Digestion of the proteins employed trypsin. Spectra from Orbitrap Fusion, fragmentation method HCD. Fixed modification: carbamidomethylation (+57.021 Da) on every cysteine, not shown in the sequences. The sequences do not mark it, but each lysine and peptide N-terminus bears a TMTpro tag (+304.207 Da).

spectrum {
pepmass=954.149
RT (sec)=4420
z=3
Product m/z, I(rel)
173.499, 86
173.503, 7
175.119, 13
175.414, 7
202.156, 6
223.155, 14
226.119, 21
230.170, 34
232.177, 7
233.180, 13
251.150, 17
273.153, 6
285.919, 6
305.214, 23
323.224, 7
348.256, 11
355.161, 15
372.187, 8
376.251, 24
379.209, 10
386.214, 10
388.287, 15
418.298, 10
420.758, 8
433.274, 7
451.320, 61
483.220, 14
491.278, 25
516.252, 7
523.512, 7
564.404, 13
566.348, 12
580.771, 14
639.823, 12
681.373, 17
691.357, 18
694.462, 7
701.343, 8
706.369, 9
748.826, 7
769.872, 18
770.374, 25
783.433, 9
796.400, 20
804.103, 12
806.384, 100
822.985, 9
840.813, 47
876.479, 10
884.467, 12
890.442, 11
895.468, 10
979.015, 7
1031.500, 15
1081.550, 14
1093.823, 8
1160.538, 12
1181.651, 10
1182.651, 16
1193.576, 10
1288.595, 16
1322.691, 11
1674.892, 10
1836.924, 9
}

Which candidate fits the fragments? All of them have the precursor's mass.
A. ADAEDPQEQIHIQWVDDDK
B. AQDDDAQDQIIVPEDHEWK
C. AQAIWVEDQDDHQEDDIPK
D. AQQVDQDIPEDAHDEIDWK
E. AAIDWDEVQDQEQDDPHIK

ADAEDPQEQIHIQWVDDDK, labeled A. The matched b and y ions number 16 for A, 2 for B, 2 for C, 2 for D and 3 for E.

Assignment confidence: very strong, 99%
What each peak is: 451.320 y1 | 566.348 y2 | 681.373 y3 | 796.400 y4 | 895.468 y5 | 1081.550 y6 | 1322.691 y8 | 376.251 b1 | 491.278 b2 | 691.357 b4 | 806.384 b5 | 1031.500 b7 | 1160.538 b8 | 1288.595 b9 | 769.872 b11 2+ | 890.442 b13 2+ | 348.256 a1 | 355.161 int PQE | 379.209 int QIH | 483.220 int PQEQ | 305.214 cleaved tag | 770.374 b11 2+ isotope